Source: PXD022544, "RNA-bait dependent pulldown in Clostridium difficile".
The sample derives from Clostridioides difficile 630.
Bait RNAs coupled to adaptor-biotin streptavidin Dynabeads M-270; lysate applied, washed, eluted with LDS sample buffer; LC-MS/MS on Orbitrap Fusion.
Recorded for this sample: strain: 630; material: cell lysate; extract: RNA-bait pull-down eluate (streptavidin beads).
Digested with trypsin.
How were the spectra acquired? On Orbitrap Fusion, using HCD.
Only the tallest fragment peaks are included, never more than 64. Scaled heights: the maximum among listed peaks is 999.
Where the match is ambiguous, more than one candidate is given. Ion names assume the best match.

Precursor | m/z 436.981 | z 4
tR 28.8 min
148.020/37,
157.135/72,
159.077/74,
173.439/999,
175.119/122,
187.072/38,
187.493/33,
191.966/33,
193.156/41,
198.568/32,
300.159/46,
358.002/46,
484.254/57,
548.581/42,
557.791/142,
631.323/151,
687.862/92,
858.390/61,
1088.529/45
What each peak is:
175.119 → y1 +R
484.254 → y7++
557.791 → y8++ +F
631.323 → y9++ +F
687.862 → y10++ +L
300.159 → b3 +LAD
157.135 → a2
Best match: LADALFFYREDTKR
Estimated confidence: 90%
Modified residues: none
Molecular formula: C80H121N21O23
Explained intensity: 32%
Species: Clostridioides difficile
Order taken from the database: L1-D3, Y8-K13